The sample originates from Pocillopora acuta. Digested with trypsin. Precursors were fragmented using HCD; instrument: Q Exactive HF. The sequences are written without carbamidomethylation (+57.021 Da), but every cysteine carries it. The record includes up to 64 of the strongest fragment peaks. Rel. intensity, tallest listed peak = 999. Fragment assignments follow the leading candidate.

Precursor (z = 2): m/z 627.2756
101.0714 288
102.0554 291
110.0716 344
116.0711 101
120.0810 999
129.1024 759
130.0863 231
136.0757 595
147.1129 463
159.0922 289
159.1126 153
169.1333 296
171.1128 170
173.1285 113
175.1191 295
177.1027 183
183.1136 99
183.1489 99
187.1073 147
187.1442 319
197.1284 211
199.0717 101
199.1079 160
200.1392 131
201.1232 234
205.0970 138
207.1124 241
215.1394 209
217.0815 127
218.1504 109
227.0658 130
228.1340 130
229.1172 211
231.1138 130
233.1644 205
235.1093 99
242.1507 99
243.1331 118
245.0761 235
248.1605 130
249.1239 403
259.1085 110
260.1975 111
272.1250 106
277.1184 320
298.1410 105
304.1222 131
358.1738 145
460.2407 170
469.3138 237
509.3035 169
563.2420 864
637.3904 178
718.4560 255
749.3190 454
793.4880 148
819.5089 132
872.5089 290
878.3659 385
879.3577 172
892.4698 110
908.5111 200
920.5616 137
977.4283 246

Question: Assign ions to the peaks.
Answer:
| m/z | ion |
|---|---|
| 175.1191 | y1+ +R |
| 563.2420 | y4+ +PCM |
| 749.3190 | y5+ +W |
| 878.3659 | y6+ +E |
| 977.4283 | y7+ +V |
| 277.1184 | b2+ +EF |
| 259.1085 | b2-H2O+ |
| 358.1738 | b3-H2O+ |
| 102.0554 | a1+ |
| 249.1239 | a2+ |
| 120.0810 | immonium F |
| 159.0922 | immonium W |

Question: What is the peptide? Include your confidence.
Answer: EFVEWPCMR, very high